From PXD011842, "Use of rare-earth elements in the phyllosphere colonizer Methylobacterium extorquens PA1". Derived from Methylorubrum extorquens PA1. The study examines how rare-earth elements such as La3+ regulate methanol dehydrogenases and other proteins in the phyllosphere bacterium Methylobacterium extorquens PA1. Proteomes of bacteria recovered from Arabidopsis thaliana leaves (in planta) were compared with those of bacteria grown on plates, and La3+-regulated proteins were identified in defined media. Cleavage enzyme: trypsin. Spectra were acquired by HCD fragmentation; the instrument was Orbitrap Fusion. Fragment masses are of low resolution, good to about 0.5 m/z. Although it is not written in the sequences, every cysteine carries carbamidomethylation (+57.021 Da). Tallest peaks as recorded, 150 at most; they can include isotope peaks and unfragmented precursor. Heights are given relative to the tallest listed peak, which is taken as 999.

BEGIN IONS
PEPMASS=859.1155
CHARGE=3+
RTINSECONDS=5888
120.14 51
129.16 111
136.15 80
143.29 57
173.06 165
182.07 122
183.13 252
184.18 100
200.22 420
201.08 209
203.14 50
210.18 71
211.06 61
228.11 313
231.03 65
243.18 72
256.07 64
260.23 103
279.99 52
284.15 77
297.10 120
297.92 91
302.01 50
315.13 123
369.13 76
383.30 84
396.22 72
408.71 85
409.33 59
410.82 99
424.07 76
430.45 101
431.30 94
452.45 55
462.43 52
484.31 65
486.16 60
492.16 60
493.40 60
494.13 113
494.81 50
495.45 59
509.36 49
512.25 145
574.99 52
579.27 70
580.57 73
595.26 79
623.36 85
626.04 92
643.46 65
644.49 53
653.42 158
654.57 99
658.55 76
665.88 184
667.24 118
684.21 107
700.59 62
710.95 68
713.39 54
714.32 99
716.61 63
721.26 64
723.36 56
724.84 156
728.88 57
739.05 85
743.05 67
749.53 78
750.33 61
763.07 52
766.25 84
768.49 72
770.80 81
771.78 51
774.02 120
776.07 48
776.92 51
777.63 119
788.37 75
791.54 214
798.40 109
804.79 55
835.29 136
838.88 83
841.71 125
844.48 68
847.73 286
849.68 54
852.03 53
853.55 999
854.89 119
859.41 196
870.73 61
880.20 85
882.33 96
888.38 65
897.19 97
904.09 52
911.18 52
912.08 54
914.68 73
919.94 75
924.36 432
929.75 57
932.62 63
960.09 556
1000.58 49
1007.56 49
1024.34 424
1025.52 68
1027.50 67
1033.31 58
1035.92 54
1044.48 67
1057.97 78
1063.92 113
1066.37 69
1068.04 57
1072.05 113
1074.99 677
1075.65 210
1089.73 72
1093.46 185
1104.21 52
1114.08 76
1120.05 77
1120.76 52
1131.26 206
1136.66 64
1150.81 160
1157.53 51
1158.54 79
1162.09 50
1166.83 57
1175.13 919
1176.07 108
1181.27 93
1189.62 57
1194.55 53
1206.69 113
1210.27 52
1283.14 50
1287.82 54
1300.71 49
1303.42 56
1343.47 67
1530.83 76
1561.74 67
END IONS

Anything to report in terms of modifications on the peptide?
None.

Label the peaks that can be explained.
260.23: y(2)+ +LK
430.45: y(4)+ +GI
1157.53: y(10)+
774.02: y(13)++ +FIE
924.36: y(16)++ +GNE
1024.34: y(18)++ +EA
1074.99: y(19)++ +T
1131.26: y(20)++ +L
228.11: b(2)+ +QV
315.13: b(3)+ +S
129.16: y(1)-H2O+
297.10: b(3)-H2O+
512.25: b(5)-NH3+
200.22: a(2)+
838.88: b(15)++ or y(14)++
853.55: prec-H2O+++
120.14: imm F

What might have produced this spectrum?
  QVSLTEAGNEFIEEELRAEGILK [very high]

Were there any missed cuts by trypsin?
Total missed: 1 (after R17).

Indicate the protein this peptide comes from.
Protein translocase subunit SecA (secA, B7KUB4), residues 259 to 281.

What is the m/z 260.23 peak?
The signal at m/z 260.23 is annotated y(2)+: the last 2 residues (LK), charge 1+.